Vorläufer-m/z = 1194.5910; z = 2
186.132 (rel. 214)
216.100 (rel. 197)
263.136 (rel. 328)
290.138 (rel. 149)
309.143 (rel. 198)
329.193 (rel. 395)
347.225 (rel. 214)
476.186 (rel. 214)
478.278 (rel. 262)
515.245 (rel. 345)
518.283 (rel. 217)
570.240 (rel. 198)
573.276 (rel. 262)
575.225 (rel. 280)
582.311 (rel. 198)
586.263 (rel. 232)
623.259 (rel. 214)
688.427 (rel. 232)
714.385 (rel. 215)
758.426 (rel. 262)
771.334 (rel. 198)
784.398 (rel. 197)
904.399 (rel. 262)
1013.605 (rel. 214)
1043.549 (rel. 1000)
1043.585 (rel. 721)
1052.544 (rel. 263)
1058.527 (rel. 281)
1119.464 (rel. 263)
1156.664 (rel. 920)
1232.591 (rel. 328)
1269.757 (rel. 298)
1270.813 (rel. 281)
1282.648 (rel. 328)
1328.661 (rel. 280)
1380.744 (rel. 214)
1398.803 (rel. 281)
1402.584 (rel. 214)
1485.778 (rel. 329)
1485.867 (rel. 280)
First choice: TNIADC[+57.0215]DLSEILPEEIEVSLK (90%)
Modified residues: carbamidomethylation on C6
Elemental formula: C102H170N24O39S
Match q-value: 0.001
Order taken from the database: T1-N2, I3-D5, C6-L8, S9-E10, P13-E15, I16-V18, S19-K21
Fragment annotation:
1043.549: y9
1156.664: y10
515.245: b5
1485.778: y13
1119.464: b10
688.427: y6
347.225: y3
1380.744: y12-H2O
216.100: b2

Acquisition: Digestion protease: trypsin.